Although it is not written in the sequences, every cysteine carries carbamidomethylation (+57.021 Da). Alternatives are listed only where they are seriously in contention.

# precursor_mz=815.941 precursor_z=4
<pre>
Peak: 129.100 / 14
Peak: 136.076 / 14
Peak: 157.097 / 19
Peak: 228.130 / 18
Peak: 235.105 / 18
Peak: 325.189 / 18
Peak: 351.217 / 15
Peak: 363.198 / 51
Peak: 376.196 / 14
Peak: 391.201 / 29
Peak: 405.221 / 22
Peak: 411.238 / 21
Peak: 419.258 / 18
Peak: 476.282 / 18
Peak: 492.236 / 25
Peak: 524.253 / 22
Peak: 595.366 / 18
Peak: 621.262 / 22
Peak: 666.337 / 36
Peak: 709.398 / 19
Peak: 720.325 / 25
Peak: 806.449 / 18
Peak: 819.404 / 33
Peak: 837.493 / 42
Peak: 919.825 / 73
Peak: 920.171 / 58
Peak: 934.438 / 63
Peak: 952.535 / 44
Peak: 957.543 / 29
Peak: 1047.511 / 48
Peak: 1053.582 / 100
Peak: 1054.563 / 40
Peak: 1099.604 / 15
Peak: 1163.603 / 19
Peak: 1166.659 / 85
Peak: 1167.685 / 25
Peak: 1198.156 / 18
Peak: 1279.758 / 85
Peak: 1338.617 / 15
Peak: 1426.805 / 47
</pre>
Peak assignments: y5 = 595.37; y6 +N = 709.40; y7 +K = 837.49; y7^2 = 419.26; y8 +D = 952.54; y9 +T = 1053.58; y10 +L = 1166.66; y11 +I = 1279.76; y12 +F = 1426.81; y12^3 = 476.28; y14^2 +NA = 806.45; y21^2 = 1198.16; y25^3 = 919.83; y29^3 = 1054.56; b2 +VG = 157.10; b4 +AY = 391.20; a2 = 129.10; internal PGAHEE = 621.26; Y immonium = 136.08
Candidate: VGAYLPGAHEEVVDIVNAFILTDKNALHVR
Match probability: 90%
Formula: C148H234N40O43; Calculated mass: 3259.7353 Da; Explained intensity: 55%; Bond coverage: 14 of 29; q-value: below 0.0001; Precursor neutral mass: 3259.735 Da; Order taken from the database: A3-Y4, P6-H9, E10-V16, N17-A18, A26-R30

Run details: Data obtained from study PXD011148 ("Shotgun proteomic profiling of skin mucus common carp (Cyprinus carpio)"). Sample organism: Cyprinus carpio. Recorded for this sample: material: skin mucus; treatment: non-exposed control; group: non-exposed control. enzyme=trypsin. Acquisition instrument: TripleTOF 5600.